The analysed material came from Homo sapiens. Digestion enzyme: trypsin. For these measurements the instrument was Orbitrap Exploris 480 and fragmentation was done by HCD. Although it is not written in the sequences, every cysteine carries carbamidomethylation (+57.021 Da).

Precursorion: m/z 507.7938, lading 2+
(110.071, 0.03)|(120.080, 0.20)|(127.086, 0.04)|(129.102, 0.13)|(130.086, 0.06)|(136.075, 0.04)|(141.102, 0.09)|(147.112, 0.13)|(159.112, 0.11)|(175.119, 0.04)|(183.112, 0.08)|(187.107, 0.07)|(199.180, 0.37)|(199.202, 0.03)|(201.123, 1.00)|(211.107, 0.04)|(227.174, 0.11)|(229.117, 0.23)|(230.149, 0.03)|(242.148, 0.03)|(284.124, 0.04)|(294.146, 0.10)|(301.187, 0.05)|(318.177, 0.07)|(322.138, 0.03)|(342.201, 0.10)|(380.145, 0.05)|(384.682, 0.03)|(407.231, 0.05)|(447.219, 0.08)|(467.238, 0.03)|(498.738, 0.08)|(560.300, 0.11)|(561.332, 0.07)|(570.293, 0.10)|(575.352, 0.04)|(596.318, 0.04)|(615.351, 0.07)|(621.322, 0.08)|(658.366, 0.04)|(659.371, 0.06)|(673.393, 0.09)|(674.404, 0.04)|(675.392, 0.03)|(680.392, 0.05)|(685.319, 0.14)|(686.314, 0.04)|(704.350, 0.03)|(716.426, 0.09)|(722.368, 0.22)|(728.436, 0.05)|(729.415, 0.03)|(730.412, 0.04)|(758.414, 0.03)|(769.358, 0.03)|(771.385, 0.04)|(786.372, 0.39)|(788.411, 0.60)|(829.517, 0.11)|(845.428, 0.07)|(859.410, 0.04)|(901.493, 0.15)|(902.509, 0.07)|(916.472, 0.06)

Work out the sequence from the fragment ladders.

The uncharged mass of the precursor at m/z 507.7938 (2+) is 1013.573 Da.

The y series is read from the C-terminus and starts from water plus a proton (19.018):
y1 147.112: +128.094 = K
y3 318.177: +171.065 = a gap that fits G + N (order open)
y4 447.219: +129.042 = E
y5 560.300: +113.081 = L/I
y6 673.393: +113.093 = L/I
y7 788.411: +115.018 = D
y8 901.493: +113.082 = L/I
The gap from the last y ion to the whole peptide (MH+) is 113.09, which corresponds to L/I

b ladder (N-terminus first), start = proton (1.007):
b2 227.174: +226.167 = a mass that would fit L/I + L/I
b3 342.201: +115.027 = D

Putting the steps together: LLDLLE<gap 171.065>K. This is not a full sequence. Read L as L or I.

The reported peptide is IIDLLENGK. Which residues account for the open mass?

171.065 = NG (calculated 171.064)
Calculated mass 1013.576 Da; observed 1013.573 Da.

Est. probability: 99%
Interpreted peaks:
- y1, 147.112
- y3, 318.177
- y4, 447.219
- y5, 560.300
- y6, 673.393
- y7, 788.411
- y8, 901.493
- b2, 227.174
- b3, 342.201
- y1-H2O, 129.102
- y1-NH3, 130.086
- y2-NH3, 187.107
- y7-NH3, 771.385
- a2, 199.180